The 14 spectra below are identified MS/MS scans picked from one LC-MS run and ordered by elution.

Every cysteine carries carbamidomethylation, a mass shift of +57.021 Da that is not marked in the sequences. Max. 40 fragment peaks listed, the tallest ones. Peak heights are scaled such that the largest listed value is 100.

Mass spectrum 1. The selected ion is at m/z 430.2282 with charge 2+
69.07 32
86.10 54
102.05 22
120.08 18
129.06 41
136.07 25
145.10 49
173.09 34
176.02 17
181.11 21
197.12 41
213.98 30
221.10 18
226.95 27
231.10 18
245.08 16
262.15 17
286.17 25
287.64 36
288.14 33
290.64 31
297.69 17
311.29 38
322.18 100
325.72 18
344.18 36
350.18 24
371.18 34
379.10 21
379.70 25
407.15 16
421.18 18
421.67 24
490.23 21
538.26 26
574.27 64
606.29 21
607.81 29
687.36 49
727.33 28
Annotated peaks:
y2	322.18
y4	574.27
y4^2	287.64
y5	687.36
y5^2	344.18
y6^2	379.70
b3	286.17
b5	538.26
a2	145.10
immonium L/I	86.10
immonium F	120.08
Candidate peptides:
1) TAIHDFR (confidence 0.90)

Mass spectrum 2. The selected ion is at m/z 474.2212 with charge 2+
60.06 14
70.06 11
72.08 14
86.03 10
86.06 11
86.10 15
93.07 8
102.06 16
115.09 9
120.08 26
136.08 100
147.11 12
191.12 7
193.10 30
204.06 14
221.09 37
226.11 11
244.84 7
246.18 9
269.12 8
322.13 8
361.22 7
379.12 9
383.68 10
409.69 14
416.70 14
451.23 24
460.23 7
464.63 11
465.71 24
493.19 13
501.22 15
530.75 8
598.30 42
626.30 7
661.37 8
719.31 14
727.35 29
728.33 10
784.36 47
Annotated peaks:
y3	451.23
y4	598.30
y5	727.35
y6	784.36
b2	221.09
y6-H2O^2	383.68
a2	193.10
parent-NH3^2	465.71
immonium E	102.06
immonium F	120.08
immonium Y	136.08
Candidate peptides:
1) YGEFFER (confidence 0.90)

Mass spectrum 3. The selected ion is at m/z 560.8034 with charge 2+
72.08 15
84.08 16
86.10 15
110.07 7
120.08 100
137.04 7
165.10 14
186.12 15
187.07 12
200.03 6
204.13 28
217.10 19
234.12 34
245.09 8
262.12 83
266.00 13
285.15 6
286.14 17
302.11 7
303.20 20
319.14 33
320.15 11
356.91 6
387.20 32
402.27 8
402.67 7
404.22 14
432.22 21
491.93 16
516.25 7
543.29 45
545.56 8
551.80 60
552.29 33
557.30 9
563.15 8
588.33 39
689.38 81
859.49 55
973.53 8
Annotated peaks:
y2	204.13
y3	303.20
y4	402.27
y6	588.33
y7	689.38
y9	859.49
y10	973.53
b2	262.12
b3	319.14
b4	432.22
y2-H2O	186.12
b2-NH3	245.09
b3-NH3	302.11
b5-NH3	516.25
a2	234.12
a4	404.22
parent-H2O^2	551.80
parent-NH3^2	552.29
int GE	187.07
int GEV	286.14
immonium V	72.08
immonium K-NH3	84.08
immonium L/I	86.10
immonium F	120.08
Candidate peptides:
1) FNGLTGEVVGK (confidence 0.99)

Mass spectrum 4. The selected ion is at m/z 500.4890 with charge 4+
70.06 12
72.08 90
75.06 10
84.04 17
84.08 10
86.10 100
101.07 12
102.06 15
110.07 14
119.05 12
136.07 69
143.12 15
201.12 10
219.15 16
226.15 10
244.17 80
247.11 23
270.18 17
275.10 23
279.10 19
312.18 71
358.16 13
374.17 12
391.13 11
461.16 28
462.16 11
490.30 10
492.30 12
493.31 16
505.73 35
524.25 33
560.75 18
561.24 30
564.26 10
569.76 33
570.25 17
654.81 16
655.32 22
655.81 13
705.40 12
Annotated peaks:
y2	312.18
y4	524.25
y8^2	505.73
y9^2	569.76
y11^2	654.81
y9-H2O^2	560.75
y9-NH3^2	561.24
b4-H2O	461.16
a1	102.06
int YD	279.10
immonium P	70.06
immonium V	72.08
immonium E-H2O	84.04
immonium L/I	86.10
immonium Q	101.07
immonium H	110.07
immonium Y	136.07
y11^2 isotope	655.32
Candidate peptides:
1) EAYDLVGIQYEGHPDHR (confidence 0.90)

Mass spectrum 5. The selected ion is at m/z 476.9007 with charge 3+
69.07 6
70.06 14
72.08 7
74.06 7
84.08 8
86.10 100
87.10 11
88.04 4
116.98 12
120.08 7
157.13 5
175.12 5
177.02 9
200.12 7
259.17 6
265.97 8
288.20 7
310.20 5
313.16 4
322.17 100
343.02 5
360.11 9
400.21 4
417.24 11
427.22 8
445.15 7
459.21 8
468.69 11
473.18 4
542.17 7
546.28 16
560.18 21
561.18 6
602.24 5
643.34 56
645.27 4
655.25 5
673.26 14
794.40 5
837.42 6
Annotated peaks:
y1	175.12
y2	288.20
y3	417.24
y4	546.28
y5	643.34
y5^2	322.17
b4	473.18
b5	602.24
b6	673.26
y3-H2O^2	200.12
y5-H2O^2	313.16
b6-H2O	655.25
a6	645.27
int DEEA	445.15
immonium P	70.06
immonium L/I	86.10
immonium D	88.04
Candidate peptides:
1) IDDEEALPEELR (confidence 0.99)

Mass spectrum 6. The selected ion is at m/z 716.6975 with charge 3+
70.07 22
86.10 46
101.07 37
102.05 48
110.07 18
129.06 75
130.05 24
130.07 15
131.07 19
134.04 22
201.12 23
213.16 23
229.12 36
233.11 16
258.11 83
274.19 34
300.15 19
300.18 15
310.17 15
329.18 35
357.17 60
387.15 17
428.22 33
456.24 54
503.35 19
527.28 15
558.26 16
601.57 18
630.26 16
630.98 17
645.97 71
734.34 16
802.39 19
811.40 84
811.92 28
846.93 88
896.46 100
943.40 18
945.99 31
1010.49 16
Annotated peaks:
y2	274.19
y14^2	811.40
y15^2	846.93
y16^2	896.46
y17^2	945.99
b2	129.06
b3	258.11
b4	357.17
b5	456.24
b6	527.28
y14-H2O^2	802.39
a2	101.07
a4	329.18
int EV	229.12
int AEV	300.15
immonium P	70.07
immonium L/I	86.10
immonium E	102.05
b2 isotope	130.07
Candidate peptides:
1) GAEVVAPSALSYKDEELDVR (confidence 0.90)

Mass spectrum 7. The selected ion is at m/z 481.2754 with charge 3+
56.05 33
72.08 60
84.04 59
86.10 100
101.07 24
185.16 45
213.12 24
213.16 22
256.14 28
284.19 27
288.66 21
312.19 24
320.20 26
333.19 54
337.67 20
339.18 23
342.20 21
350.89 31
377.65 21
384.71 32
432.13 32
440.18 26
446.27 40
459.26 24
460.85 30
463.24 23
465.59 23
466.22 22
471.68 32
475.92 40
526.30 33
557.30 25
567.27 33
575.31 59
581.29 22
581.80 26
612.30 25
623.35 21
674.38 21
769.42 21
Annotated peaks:
y3	333.19
y4	446.27
y5	575.31
y6	674.38
b2	213.16
b3	284.19
b7	526.30
y5-H2O	557.30
a2	185.16
int IEV	342.20
immonium V	72.08
immonium E-H2O	84.04
immonium L/I	86.10
Candidate peptides:
1) VLAGGGAIEVELASR (confidence 0.90)

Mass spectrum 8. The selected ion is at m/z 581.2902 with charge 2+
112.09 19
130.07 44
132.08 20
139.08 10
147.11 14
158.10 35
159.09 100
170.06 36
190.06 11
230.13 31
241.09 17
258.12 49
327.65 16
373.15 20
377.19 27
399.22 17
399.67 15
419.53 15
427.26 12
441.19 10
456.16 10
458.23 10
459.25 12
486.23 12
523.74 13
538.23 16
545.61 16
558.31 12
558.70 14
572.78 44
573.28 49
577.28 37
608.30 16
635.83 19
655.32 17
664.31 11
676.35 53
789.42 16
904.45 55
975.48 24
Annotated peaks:
y3	377.19
y5	577.28
y6	676.35
y7	789.42
y8	904.45
y9	975.48
b2	258.12
b3	373.15
b4	486.23
y1-NH3	158.10
a2	230.13
parent-NH3^2	572.78
int ADIV	399.22
immonium R-NH3	112.09
immonium W	159.09
parent-NH3^2 isotope	573.28
Candidate peptides:
1) WADIVAEMAR (confidence 0.99)

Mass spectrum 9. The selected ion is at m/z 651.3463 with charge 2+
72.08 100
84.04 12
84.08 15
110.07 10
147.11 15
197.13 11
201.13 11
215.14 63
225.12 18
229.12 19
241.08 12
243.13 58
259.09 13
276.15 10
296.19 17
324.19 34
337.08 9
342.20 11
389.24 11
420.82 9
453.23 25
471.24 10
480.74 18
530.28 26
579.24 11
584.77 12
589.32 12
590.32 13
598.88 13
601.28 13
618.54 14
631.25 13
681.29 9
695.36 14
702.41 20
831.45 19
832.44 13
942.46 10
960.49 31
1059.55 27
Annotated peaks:
y1	147.11
y2	276.15
y3	389.24
y5	589.32
y6	702.41
y7	831.45
y8	960.49
y8^2	480.74
y9	1059.55
y9^2	530.28
b2	243.13
b3	342.20
b4	471.24
y8-H2O	942.46
b2-H2O	225.12
b3-H2O	324.19
b4-H2O	453.23
b6-H2O	695.36
a2	215.14
int VE	229.12
immonium V	72.08
immonium E-H2O	84.04
Candidate peptides:
1) ELVEELAELEK (confidence 0.99)

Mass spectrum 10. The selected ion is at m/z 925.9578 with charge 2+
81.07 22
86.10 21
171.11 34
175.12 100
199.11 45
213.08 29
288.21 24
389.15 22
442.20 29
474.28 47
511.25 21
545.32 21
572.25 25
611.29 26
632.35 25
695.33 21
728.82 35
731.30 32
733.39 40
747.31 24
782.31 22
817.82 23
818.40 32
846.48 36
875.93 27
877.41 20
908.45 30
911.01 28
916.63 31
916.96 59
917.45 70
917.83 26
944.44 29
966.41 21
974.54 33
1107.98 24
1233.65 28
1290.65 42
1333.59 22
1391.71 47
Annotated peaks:
y1	175.12
y2	288.21
y3	474.28
y4	545.32
y5	632.35
y6	733.39
y7	846.48
y8	974.54
y10	1233.65
y11	1290.65
y12	1391.71
b2	199.11
y15-NH3^2	818.40
b5-H2O	442.20
b8-H2O	731.30
a2	171.11
parent-H2O^2	916.96
parent-NH3^2	917.45
immonium L/I	86.10
Candidate peptides:
1) TPSSSTGMQQLTSAWLR (confidence 0.99)

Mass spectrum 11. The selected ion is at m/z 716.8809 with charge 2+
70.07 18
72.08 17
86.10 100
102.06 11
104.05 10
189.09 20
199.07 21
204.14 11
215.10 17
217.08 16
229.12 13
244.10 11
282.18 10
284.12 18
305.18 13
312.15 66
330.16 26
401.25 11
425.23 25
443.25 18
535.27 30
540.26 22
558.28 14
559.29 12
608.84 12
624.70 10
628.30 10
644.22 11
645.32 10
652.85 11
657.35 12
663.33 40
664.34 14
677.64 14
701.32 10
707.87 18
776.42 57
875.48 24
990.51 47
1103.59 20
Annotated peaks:
y2	204.14
y3	305.18
y5	535.27
y6	663.33
y7	776.42
y8	875.48
y9	990.51
y10	1103.59
y11^2	608.84
b2	217.08
b3	330.16
b4	443.25
b5	558.28
b6	657.35
y6-H2O	645.32
b2-H2O	199.07
b3-H2O	312.15
b4-H2O	425.23
b5-H2O	540.26
a1	102.06
a2	189.09
parent-H2O^2	707.87
int DV	215.10
immonium V	72.08
immonium L/I	86.10
Candidate peptides:
1) ESLLDVIQTETGK (confidence 0.99)

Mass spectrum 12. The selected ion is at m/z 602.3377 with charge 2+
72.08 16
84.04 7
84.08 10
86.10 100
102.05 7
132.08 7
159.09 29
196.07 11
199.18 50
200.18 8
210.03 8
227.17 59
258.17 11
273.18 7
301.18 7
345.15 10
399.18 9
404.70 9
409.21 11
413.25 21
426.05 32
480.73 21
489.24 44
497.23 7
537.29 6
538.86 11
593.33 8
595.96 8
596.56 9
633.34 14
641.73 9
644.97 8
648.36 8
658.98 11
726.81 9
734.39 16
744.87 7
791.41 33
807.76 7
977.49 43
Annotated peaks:
y5	633.34
y6	734.39
y7	791.41
y8	977.49
y8^2	489.24
b2	227.17
b3	413.25
y8-NH3^2	480.73
a2	199.18
parent-H2O^2	593.33
int WGT	345.15
immonium V	72.08
immonium L/I	86.10
immonium W	159.09
Candidate peptides:
1) ILWGTMDVLR (confidence 0.90)

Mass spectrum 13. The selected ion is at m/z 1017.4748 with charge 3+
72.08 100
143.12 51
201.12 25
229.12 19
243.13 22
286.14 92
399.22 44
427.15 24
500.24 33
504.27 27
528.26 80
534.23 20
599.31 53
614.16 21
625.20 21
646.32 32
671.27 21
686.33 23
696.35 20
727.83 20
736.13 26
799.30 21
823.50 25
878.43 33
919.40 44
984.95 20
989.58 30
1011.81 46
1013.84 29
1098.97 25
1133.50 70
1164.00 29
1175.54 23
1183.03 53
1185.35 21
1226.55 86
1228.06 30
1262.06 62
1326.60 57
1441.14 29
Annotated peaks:
y4	504.27
y8	878.43
y16^2	919.40
y20^2	1133.50
y21^2	1183.03
y22^2	1226.55
y23^2	1262.06
y24^2	1326.60
b3	286.14
b4	399.22
b5	528.26
b6	599.31
b7	686.33
b22-H2O^2	1164.00
a2	143.12
parent-NH3^3	1011.81
int DL-CO	201.12
int DL	229.12
immonium V	72.08
Candidate peptides:
1) VADLEASVADLETERDEAEETASDLESR (confidence 0.90)

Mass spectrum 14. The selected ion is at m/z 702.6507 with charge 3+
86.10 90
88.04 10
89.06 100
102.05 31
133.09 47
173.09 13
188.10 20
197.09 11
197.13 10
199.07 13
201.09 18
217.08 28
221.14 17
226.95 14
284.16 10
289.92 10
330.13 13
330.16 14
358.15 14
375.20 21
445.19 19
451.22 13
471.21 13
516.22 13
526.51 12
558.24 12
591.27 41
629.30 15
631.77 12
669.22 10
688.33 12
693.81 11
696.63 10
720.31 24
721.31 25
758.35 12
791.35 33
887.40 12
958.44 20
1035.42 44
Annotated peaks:
y3	375.20
y3^2	188.10
y5	591.27
y6	720.31
y7	791.35
y9	1035.42
b2	217.08
b3	330.16
b4	445.19
b5	516.22
b6	629.30
b7	758.35
b8	887.40
b9	958.44
b2-H2O	199.07
parent-H2O^3	696.63
int EA-CO	173.09
int EA	201.09
int EEA	330.13
immonium L/I	86.10
immonium E	102.05
Candidate peptides:
1) DTLDALEEALDEAESEEAR (confidence 0.99)

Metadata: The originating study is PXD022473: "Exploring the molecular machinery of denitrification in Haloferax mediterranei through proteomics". The sample originates from Haloferax mediterranei ATCC 33500. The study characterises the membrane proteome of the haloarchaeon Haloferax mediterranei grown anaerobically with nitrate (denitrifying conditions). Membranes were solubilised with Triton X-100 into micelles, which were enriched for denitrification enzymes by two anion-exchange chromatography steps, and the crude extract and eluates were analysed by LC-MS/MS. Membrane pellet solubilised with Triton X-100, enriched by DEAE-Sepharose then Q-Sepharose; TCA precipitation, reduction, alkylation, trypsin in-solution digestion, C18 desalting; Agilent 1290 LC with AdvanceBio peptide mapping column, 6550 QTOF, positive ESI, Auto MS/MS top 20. Recorded for this sample: strain: R-4 (ATCC 33500); material: membrane fraction (detergent micelles); genotype: wild type; treatment: anaerobic with 50 mM nitrate (denitrifying); time: 6 days anaerobic incubation; medium: 20% salt water with 0.5% yeast extract; extract: Triton X-100 solubilised membrane proteins; method: reversed-phase peptide LC, positive ESI QTOF, Auto MS/MS. Proteins were cut into peptides with trypsin. Which fragmentation method? CID.